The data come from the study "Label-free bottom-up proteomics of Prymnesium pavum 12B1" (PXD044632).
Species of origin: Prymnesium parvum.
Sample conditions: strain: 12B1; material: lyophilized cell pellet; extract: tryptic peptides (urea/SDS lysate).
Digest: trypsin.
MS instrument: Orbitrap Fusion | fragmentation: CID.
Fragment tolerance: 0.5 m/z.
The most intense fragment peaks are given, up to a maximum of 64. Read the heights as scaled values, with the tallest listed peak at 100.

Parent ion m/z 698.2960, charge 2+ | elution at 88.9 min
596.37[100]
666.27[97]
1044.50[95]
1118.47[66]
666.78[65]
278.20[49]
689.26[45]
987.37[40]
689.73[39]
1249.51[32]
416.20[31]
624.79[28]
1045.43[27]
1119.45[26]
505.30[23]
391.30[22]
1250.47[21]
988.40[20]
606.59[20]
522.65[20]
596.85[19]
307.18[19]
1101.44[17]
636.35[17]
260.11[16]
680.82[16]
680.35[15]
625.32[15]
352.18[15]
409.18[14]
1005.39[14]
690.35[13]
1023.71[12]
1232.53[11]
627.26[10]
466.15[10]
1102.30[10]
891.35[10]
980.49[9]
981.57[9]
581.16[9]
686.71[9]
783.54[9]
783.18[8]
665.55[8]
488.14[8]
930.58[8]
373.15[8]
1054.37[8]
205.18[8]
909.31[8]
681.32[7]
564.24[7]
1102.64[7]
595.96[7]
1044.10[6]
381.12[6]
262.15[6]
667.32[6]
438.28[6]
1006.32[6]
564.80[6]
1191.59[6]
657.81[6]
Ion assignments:
  278.20 y2
  391.30 y3
  505.30 y4
  636.35 y5
  987.37 y8
  1044.50 y9
  1191.59 y10
  596.37 y10²⁺
  624.79 y11²⁺
  205.18 b2
  352.18 b3
  409.18 b4
  466.15 b5
  891.35 b8
  1005.39 b9
  1118.47 b10
  1249.51 b11
  260.11 y2-H2O
  1101.44 b10-NH3
  1232.53 b11-NH3
  381.12 a4
  438.28 a5
  689.26 prec-H2O²⁺
  1006.32 b9 13C
  1045.43 y9 13C
  1102.30 b10-NH3 13C
  1119.45 b10 13C
  1250.47 b11 13C
Proposed sequence: FGFGGM[Oxidation]M[Oxidation]MNIMK (98%)
Monoisotopic mass: 1394.5855 Da
Mass error: -5.8 ppm
Matched intensity: 57%
Source protein: Mitochondrial carrier protein (AB1Y20_003624, A0AB34J5C6)
Position in protein: 87-98
Species: Prymnesium parvum
Observed mass: 1394.577 Da